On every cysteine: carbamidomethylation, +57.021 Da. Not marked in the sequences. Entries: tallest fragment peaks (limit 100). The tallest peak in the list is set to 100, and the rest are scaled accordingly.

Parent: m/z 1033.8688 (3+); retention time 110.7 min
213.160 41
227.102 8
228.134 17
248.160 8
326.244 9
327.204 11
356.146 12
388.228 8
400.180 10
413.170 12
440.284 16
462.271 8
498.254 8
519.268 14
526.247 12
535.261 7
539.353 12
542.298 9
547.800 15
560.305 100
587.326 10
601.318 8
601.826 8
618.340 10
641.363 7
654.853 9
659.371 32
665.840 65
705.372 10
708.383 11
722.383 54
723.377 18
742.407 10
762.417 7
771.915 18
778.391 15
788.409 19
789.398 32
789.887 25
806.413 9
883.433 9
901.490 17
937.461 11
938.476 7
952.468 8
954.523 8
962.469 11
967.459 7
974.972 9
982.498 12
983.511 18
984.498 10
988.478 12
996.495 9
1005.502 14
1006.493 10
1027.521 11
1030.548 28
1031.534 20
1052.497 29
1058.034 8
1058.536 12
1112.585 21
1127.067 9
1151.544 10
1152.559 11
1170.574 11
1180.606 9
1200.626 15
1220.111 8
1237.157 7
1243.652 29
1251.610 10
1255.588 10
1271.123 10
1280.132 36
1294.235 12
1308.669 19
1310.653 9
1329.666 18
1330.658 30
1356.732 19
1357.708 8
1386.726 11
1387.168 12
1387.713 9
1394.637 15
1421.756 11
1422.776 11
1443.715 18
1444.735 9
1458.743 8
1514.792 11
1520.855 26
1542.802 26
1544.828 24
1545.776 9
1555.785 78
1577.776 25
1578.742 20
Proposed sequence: none found
Measured neutral mass: 3098.585 Da

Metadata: Derived from Bacillus atrophaeus ATCC 9372. Recorded for this sample: strain: ATCC 9372; material: spores; extract: SDS-PAGE single band, trypsin digest. The digestion used trypsin. MS used: Q Exactive HF.